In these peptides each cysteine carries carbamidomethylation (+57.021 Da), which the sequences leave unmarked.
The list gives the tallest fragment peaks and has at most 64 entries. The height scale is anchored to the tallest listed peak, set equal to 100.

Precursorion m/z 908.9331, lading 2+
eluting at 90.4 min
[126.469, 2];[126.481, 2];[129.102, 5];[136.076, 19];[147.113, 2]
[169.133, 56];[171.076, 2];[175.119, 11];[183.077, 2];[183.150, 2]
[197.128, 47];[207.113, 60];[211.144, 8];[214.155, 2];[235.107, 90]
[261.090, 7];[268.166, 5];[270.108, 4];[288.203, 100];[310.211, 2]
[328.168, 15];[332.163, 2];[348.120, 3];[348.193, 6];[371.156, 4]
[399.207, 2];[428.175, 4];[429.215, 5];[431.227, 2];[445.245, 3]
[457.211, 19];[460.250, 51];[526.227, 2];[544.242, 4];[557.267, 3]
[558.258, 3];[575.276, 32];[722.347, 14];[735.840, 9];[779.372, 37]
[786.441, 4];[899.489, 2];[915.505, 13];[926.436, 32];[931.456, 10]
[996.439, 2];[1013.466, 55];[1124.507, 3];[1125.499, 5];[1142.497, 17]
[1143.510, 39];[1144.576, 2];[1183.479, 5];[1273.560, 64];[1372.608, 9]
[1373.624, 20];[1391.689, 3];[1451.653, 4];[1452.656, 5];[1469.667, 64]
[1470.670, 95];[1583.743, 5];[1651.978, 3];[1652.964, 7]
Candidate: unidentified
Observed mass: 1815.852 Da

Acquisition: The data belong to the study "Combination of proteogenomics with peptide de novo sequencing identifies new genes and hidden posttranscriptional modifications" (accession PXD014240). The sample derives from Sordaria macrospora. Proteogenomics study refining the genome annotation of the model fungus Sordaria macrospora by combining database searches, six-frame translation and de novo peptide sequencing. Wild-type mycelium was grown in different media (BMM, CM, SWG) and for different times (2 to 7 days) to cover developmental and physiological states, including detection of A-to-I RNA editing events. Sample conditions: strain: R19027 (wild type); genotype: wild type; genome: PRJNA391581; material: mycelium; time: 7 days; medium: BMM liquid medium; method: trypsin digestion, pH 8. Proteins were digested with trypsin.